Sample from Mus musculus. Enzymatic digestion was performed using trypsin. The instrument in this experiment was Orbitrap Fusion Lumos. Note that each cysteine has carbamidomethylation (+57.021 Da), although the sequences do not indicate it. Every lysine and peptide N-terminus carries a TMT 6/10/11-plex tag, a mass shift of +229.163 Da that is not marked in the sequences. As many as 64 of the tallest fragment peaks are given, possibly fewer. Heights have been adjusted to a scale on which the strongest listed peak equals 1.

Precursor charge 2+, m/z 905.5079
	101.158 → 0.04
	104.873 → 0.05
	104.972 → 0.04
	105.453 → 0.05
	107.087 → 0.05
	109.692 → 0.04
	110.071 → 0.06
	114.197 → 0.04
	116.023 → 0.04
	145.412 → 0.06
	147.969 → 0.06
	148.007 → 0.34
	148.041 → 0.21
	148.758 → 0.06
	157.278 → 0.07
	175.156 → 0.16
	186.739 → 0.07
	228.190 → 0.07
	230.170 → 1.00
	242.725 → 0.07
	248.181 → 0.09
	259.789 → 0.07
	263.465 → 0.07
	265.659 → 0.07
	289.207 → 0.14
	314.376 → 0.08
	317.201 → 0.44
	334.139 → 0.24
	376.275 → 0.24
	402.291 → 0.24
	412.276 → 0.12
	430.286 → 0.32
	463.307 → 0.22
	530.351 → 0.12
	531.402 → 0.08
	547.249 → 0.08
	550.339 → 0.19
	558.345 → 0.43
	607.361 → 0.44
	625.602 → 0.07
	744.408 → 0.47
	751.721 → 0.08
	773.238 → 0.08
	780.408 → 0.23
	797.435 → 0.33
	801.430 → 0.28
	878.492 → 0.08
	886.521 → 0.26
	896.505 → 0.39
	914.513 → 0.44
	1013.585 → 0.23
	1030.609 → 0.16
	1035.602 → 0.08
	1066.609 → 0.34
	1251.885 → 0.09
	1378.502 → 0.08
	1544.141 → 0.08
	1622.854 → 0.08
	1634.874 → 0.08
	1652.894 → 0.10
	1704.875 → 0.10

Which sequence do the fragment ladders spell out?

Precursor at m/z 905.5079 and 2+, hence neutral mass 1809.001 Da.

y ladder (C-terminus first), start = water + proton (19.018):
y1 376.275: +357.257 = K(+229.16)
y2 463.307: +87.032 = S
y3 550.339: +87.032 = S
y4 607.361: +57.022 = G
y5 797.435: +190.074 = W(+3.99)
y6 896.505: +99.070 = V
y8 1066.609: +170.104 = a gap that may be A + V, or G + L/I (this step gives no order)
How far from the last y ion to MH+? 743.40 = an unassigned stretch

b series, read from the N-terminus, starting from a proton (1.007):
b1 317.201: +316.194 = S with the terminal +229.16
b2 430.286: +113.085 = L/I
b3 558.345: +128.059 = Q
b? 744.408: +186.063 = a gap that may be W, or A + D, or E + G (this step gives no order)
b? 801.430: +57.022 = G
b? 914.513: +113.083 = L/I
b? 1013.585: +99.072 = V

Together the steps give SLQ[186.063 Da]GLVW[Trp->Kynurenin]GSSK, with each open stretch written as its mass. Each L may be isoleucine.

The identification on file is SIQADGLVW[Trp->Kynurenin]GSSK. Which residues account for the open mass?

186.063: AD, 186.064 by calculation
Calculated mass 1809.004 Da; observed 1809.001 Da.

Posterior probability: 90%
Fragment annotation: {"y1": 376.275, "y2": 463.307, "y3": 550.339, "y4": 607.361, "y5": 797.435, "y6": 896.505, "y8": 1066.609, "b1": 317.201, "b2": 430.286, "b3": 558.345, "b5": 744.408, "b6": 801.430, "b7": 914.513, "b8": 1013.585, "y5-NH3": 780.408, "y6-H2O": 878.492, "b2-H2O": 412.276, "a1": 289.207, "a2": 402.291, "a3": 530.351, "a7": 886.521, "whole tag": 230.170}